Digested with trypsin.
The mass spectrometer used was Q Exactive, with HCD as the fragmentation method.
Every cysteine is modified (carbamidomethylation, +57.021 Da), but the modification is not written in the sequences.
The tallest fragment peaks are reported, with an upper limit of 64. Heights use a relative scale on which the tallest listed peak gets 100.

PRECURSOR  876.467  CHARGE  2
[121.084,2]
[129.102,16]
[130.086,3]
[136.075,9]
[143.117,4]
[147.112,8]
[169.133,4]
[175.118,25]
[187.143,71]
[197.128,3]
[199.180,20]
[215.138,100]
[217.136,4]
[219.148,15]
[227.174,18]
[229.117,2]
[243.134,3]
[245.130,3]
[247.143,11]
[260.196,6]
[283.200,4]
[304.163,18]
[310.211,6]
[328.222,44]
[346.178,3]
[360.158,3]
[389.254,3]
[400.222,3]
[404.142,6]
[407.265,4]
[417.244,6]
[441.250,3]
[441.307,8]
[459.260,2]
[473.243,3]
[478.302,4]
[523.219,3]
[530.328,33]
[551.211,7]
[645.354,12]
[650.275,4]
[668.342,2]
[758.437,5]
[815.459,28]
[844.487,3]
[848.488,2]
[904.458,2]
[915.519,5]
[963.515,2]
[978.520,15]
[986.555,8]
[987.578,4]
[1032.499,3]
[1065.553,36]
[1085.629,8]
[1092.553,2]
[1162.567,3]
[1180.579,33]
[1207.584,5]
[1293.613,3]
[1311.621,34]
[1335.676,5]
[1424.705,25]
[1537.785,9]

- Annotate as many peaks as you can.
  175.12 -> y1+ +R | 304.16 -> y2+ +E | 417.24 -> y3+ +L | 530.33 -> y4+ +L | 645.35 -> y5+ +D | 758.44 -> y6+ +I | 815.46 -> y7+ +G | 978.52 -> y8+ +Y | 1065.55 -> y9+ +S | 1180.58 -> y10+ +D | 1311.62 -> y11+ +M | 1424.71 -> y12+ +L | 1537.79 -> y13+ +I | 215.14 -> b2+ +TI | 328.22 -> b3+ +I | 441.31 -> b4+ +L | 1335.68 -> b12+ | 400.22 -> y3-NH3+ | 1162.57 -> y10-H2O+ | 1293.61 -> y11-H2O+ | 197.13 -> b2-H2O+ | 310.21 -> b3-H2O+ | 187.14 -> a2+ | 199.18 -> int II-CO | 217.14 -> int LM-CO | 227.17 -> int II | 229.12 -> int ID | 243.13 -> int LE | 245.13 -> int LM | 360.16 -> int LMD | 473.24 -> int ILMD | 136.08 -> immonium Y

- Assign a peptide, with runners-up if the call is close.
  {"TIILMDSYGIDLLER": "high"}

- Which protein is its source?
  Long-chain-fatty-acid--CoA ligase (ACSL1, A0A0B8S0C6), residues 224 to 238.